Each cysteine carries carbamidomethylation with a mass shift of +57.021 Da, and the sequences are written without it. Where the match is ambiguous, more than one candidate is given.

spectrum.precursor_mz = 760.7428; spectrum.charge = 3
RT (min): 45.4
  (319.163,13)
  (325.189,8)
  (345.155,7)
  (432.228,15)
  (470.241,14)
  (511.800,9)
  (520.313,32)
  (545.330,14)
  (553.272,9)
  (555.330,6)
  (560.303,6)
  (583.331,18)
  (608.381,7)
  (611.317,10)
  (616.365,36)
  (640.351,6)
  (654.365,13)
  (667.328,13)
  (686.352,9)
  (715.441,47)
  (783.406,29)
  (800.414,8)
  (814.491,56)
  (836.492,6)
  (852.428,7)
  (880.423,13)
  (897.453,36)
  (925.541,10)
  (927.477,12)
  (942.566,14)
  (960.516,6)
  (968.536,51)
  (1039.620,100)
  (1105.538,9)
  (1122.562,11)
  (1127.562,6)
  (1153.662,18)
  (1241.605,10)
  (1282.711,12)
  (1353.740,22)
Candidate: VNMPPGAFIAENPQVVALLDGK (confident, 99%)
Formula: C103H166N26O30S | Calculated monoisotopic mass: 2279.1984 Da | Matched intensity: 65% | Backbone bonds with an ion: 11 of 21 | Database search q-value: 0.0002
Labelled peaks: 1039.620 -> y10, 968.536 -> y19 2+, 715.441 -> y7, 616.365 -> y6, 520.313 -> y10 2+, 1353.740 -> y13, 1153.662 -> y11, 583.331 -> PPGAFI internal, 470.241 -> PPGAF internal, 545.330 -> y5, 942.566 -> y9, 319.163 -> y3, 667.328 -> b7, 927.477 -> b9, 1282.711 -> y12, 1241.605 -> b12, 925.541 -> y9-NH3, 511.800 -> y10-NH3 2+, 325.189 -> PQV internal, 345.155 -> b3, 608.381 -> PQVVAL internal, 1127.562 -> b11

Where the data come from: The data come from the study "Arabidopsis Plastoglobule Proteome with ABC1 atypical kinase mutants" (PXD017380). The sample was taken from Arabidopsis thaliana. Sample details: strain: Col-0; time: 2.5 weeks growth; medium: soil, 16 hour photoperiod. Enzyme: trypsin. MS/MS acquired on Q Exactive.